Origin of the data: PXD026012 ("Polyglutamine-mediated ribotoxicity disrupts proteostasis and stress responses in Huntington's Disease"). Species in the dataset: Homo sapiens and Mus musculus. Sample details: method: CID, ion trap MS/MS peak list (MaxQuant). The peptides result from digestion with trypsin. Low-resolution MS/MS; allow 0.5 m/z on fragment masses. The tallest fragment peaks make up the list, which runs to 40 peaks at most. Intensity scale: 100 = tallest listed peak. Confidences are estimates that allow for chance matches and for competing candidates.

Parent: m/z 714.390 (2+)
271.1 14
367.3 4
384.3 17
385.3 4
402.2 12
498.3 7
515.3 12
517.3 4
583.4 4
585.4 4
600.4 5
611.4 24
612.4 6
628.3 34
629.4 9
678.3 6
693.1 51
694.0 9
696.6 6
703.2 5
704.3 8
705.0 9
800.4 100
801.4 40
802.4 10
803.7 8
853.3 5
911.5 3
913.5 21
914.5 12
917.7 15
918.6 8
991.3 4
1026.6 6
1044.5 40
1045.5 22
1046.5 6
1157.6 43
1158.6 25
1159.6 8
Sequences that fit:
#1 VK(+43.01)IMLPWDPTGK	75%
#2 (+43.01)-VKIMLPWDPTGK	15%
Taxon: Homo sapiens
Assigned peaks, assuming the first: y4 402.2, y5 517.3, y6 703.2, y7 800.4, y8 913.5, y9 1044.5, y10 1157.6, b2 271.1, b3 384.3, b4 515.3, b5 628.3, b7 911.5, b8 1026.6, b3-NH3 367.3, b4-NH3 498.3, b5-NH3 611.4, a5 600.4, b5-NH3 isotope 612.4, b5 isotope 629.4, y7 isotope 801.4, y8 isotope 914.5, y9 isotope 1045.5, y10 isotope 1158.6